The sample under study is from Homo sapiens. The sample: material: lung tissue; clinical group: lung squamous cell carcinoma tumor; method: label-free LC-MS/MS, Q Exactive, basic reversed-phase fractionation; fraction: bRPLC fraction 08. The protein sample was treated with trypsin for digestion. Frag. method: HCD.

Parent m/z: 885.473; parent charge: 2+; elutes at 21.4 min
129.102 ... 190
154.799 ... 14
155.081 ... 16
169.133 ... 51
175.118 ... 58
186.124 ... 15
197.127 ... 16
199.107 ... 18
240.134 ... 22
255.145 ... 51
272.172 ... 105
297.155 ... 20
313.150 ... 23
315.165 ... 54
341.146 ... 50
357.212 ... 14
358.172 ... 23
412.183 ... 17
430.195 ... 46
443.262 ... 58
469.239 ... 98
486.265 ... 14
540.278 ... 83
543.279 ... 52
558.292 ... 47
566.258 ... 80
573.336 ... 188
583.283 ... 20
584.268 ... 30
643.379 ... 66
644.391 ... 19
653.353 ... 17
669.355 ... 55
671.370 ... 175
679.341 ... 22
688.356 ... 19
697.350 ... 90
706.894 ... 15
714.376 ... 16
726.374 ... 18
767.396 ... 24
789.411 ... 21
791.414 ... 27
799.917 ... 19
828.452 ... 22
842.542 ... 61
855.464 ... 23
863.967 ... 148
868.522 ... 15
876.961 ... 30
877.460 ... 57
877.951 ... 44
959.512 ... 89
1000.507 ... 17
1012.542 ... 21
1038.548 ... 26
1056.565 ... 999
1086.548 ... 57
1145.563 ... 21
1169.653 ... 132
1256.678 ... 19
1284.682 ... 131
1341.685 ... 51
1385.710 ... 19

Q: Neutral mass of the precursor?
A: Using (m/z − 1.00728) × 2, the mass is 1768.931 Da.

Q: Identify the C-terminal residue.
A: It is arginine (R).

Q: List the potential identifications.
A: [Carbamyl]-KGEKDIPGLTDTTVPR - 0.99

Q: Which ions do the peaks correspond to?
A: 175.118 y1, 272.172 y2, 573.336 y5, 688.356 y6, 789.411 y7, 959.512 y9, 1056.565 y10, 1169.653 y11, 1284.682 y12, 706.894 y13^2, 799.917 y15^2, 358.172 b3, 486.265 b4, 714.376 b6, 255.145 y2-NH3, 1038.548 y10-H2O, 791.414 y15-NH3^2, 341.146 b3-NH3, 469.239 b4-NH3, 583.283 b5-H2O, 584.268 b5-NH3, 697.350 b6-NH3, 876.961 parent-NH3^2, 155.081 PG internal, 169.133 VP-CO internal, 197.127 VP internal, 297.155 GEK-H2O internal, 315.165 GEK internal, 357.212 KDI internal, 430.195 GEKD internal, 877.460 parent-NH3^2+i

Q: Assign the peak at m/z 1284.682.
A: The peak at m/z 1284.682 is y12: the last 12 residues (DIPGLTDTTVPR), charge 1+.

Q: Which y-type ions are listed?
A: y1, y2, y5, y6, y7, y9, y10, y11, y12, y13 and y15.

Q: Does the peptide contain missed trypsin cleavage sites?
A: Cleavage was missed after K1 and K4, for a total of 2.